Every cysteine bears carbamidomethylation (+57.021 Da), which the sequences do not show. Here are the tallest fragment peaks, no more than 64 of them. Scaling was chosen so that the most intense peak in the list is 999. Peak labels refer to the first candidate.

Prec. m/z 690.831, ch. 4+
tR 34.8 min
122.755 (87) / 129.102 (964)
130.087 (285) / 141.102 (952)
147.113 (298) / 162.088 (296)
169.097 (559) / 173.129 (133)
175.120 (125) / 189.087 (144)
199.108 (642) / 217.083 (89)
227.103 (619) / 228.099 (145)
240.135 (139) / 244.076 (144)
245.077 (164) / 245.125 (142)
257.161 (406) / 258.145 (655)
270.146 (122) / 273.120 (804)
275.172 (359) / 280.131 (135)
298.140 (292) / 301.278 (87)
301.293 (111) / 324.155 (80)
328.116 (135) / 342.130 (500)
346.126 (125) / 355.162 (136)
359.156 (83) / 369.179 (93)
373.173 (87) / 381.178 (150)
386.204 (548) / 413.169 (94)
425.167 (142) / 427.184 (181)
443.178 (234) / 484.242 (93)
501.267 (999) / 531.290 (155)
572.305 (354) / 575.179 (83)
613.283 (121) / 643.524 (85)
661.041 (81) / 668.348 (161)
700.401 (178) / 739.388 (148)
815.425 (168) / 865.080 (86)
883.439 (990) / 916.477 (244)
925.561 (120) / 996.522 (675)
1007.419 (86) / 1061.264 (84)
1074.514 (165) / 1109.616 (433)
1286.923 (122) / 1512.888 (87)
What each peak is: 129.102 y1-H2O; 130.087 y1-NH3; 141.102 a2; 147.113 y1; 169.097 b2; 257.161 y2-H2O; 258.145 y2-NH3; 270.146 a3; 275.172 y2; 280.131 b3-H2O; 298.140 b3; 328.116 internal EDT-H2O; 342.130 internal PED; 346.126 internal EDT; 355.162 internal PEQ; 359.156 internal EQT; 386.204 y3-H2O; 413.169 b4; 443.178 internal PEDT; 484.242 y4-NH3; 501.267 y4; 572.305 y5; 613.283 b6; 700.401 y6; 815.425 y7; 916.477 y8; 1074.514 y18++
Best candidate: APEDTVAEM[+15.9949]KDRDLEQTDKAPEQK
Est. probability: 90%
Modifications: oxidation on M9
Elemental formula: C113H186N32O46S
Monoisotopic mass: 2759.2920 Da
Backbone bonds with an ion: 11 of 23
Protein: Microtubule-associated protein 1A (MAP1A, P78559)
Protein positions: 1510-1533
Neutral mass: 2759.295 Da

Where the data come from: Biological source: Homo sapiens. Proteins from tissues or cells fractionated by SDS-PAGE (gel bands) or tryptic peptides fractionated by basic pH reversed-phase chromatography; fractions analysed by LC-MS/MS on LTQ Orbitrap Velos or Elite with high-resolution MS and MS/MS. Recorded for this sample: clinical group: histologically normal; time: adult; material: frontal cortex; extract: SDS-PAGE gel protein fractionation; method: gel fractionation, LTQ Orbitrap Elite; fraction: 02. Cleaved with trypsin. Fragmentation used: HCD.